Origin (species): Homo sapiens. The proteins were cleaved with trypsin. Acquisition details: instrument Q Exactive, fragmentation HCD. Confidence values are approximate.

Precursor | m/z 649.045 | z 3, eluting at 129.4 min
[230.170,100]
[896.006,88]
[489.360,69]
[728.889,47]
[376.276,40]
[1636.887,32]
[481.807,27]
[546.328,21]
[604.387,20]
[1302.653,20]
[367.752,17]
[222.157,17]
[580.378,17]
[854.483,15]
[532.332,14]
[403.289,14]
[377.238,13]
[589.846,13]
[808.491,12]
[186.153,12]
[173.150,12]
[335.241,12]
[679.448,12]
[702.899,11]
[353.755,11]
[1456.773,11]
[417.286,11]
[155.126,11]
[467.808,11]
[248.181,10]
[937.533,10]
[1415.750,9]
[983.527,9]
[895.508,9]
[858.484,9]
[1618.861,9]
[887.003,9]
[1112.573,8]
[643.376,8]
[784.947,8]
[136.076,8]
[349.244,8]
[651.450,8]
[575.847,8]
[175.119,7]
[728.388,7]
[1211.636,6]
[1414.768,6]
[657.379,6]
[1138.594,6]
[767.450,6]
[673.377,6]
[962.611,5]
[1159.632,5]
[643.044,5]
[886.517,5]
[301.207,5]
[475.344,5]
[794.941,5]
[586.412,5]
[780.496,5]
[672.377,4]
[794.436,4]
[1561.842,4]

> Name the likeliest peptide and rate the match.
[+229.1629]-FK[+229.1629]VEESYDLK[+229.1629]
ID confidence: 99%

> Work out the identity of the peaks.
376.276 = y1 +K[+229.1629], 489.360 = y2 +L, 604.387 = y3 +D, 767.450 = y4 +Y, 854.483 = y5 +S, 983.527 = y6 +E, 1112.573 = y7 +E, 1211.636 = y8 +V, 784.947 = y9(2+) +K[+229.1629], 377.238 = b1 +[+229.1629]-F, 367.752 = b2(2+) +K[+229.1629], 417.286 = b3(2+) +V, 962.611 = b4 +E, 481.807 = b4(2+), 546.328 = b5(2+) +E, 589.846 = b6(2+) +S, 1456.773 = b8 +YD, 728.889 = b8(2+), 349.244 = a1, 643.044 = p-H2O(3+), 643.376 = p-NH3(3+), 136.076 = Y immonium, 230.170 = cleaved tag